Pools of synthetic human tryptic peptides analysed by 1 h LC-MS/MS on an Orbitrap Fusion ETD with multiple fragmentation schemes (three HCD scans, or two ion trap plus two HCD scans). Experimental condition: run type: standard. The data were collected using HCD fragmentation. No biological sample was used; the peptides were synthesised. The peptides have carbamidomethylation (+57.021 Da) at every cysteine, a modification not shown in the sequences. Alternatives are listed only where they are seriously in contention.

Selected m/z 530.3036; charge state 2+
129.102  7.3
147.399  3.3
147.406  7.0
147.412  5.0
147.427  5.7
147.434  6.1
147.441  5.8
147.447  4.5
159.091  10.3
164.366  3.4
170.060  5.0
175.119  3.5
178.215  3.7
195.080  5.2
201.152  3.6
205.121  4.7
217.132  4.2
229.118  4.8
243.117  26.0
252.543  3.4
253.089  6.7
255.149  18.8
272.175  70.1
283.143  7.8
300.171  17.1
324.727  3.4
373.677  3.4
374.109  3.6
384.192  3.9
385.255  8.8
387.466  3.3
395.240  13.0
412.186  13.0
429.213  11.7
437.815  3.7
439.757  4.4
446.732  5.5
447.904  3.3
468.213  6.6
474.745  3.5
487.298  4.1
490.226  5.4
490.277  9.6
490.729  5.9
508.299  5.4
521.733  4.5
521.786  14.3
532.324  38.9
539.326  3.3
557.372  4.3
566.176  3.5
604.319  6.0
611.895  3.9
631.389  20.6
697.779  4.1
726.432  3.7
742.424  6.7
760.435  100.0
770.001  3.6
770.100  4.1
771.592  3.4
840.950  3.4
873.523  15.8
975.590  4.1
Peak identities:
175.119	y1+
272.175	y2+
385.255	y3+
532.324	y4+
631.389	y5+
760.435	y6+
873.523	y7+
300.171	b2+
429.213	b3+
742.424	y6-H2O+
521.786	precursor-NH3++
229.118	int. EV
159.091	Imm-W
Top hit: WIEVFIPR (confident)
Molecular formula: C53H78N12O11 | Calculated monoisotopic mass: 1058.5913 Da | Precursor mass error: +1.3 ppm | Bond coverage: 7 of 7 | Residues the ladder does not order: none